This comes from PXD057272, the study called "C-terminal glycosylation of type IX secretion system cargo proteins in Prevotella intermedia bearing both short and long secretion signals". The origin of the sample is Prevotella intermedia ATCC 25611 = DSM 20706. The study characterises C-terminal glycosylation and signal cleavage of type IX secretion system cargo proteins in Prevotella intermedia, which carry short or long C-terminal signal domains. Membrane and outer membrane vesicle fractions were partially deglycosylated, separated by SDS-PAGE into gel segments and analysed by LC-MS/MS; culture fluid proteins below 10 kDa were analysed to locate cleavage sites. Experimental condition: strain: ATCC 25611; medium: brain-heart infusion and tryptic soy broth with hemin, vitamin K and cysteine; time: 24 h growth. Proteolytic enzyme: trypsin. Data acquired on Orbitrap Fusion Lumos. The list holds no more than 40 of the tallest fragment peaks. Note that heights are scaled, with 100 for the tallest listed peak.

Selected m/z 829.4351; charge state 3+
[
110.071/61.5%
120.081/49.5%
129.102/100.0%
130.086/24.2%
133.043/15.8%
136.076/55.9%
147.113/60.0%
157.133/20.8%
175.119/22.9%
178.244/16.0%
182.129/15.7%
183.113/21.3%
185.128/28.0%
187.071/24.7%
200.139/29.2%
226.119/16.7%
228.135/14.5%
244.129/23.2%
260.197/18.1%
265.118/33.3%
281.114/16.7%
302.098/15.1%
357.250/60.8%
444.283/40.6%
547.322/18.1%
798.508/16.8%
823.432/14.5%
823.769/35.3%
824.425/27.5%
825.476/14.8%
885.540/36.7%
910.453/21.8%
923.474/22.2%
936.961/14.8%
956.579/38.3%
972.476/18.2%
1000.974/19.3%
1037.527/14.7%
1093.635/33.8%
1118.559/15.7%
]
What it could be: no reliable match